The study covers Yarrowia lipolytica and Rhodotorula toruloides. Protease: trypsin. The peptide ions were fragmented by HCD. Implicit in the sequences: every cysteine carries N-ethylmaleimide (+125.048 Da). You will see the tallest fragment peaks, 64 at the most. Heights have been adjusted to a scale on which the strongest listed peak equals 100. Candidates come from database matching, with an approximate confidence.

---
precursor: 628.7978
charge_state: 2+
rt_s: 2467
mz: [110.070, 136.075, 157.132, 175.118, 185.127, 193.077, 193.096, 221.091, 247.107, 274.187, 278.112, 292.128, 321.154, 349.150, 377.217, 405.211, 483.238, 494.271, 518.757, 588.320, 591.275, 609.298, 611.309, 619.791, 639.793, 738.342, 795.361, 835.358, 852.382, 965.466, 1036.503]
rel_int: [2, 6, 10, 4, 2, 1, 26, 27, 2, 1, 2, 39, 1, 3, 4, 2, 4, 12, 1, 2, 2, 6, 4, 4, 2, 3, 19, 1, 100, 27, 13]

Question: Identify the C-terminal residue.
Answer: The residue is arginine (R).

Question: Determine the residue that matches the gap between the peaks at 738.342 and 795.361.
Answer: Taking the difference yields 57.019, in agreement with glycine (G), residue mass 57.021.

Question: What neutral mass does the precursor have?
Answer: Neutral mass: 1255.581 Da; formula: (m/z − 1.00728) × 2.

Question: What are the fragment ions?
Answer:
- y1 +R, 175.12
- y2 +V, 274.19
- y4 +GY, 494.27
- y5 +D, 609.30
- y6 +E, 738.34
- y7 +G, 795.36
- y8 +G, 852.38
- y9 +I, 965.47
- y9(2+), 483.24
- y10 +A, 1036.50
- y10(2+), 518.76
- b2 +GY, 221.09
- b3 +A, 292.13
- b4 +I, 405.21
- y8-NH3, 835.36
- y11-H2O(2+), 591.28
- a2, 193.10
- a4, 377.22
- parent-H2O(2+), 619.79
- AI-CO internal, 157.13
- AI internal, 185.13
- imm. Y, 136.08

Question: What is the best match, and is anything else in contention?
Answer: GYAIGGEDGYVR
Estimated probability: 99%
Runners-up: none in contention

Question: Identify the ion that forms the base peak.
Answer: The peak at m/z 852.382 is y8: the last 8 residues (GGEDGYVR), charge 1+.

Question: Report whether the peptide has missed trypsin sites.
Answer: No missed sites.